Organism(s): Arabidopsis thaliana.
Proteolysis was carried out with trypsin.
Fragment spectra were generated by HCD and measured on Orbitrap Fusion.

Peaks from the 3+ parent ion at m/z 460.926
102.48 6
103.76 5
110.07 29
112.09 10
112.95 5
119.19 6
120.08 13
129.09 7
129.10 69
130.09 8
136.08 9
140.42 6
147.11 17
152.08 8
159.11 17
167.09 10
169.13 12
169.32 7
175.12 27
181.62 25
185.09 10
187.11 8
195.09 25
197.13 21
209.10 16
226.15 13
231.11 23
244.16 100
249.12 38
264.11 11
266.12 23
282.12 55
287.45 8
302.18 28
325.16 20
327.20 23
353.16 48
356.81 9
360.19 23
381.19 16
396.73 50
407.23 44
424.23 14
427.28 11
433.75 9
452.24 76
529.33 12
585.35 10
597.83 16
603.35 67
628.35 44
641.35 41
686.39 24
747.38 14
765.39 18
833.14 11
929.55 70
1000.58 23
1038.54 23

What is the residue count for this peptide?
13 residues in total.

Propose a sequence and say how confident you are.
VSGHAPTKPVYPK (0.99)

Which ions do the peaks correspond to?
H immonium (110.07), y1-H2O (129.10), y1-NH3 (130.09), Y immonium (136.08), y1 (147.11), a2 (159.11), b2 (187.11), y2-H2O (226.15), y2 (244.16), int SGH-H2O (264.11), int GHA (266.12), int SGH (282.12), y5++ (302.18), int PTK (327.20), int SGHA (353.16), int PVY (360.19), b4 (381.19), y3 (407.23), y11++ (597.83), y5 (603.35), y12++ (641.35), int PTKPVY (686.39), y8 (929.55), y9 (1000.58)

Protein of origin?
Protein ECERIFERUM 2 (CER2, Q39048), residues 185 to 197 (shared; other genes: 1).

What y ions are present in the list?
y1, y2, y3, y5, y8, y9, y11 and y12.

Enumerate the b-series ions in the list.
b2 and b4.

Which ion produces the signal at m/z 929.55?
The ion y8 accounts for m/z 929.55: the last 8 residues (PTKPVYPK), charge 1+.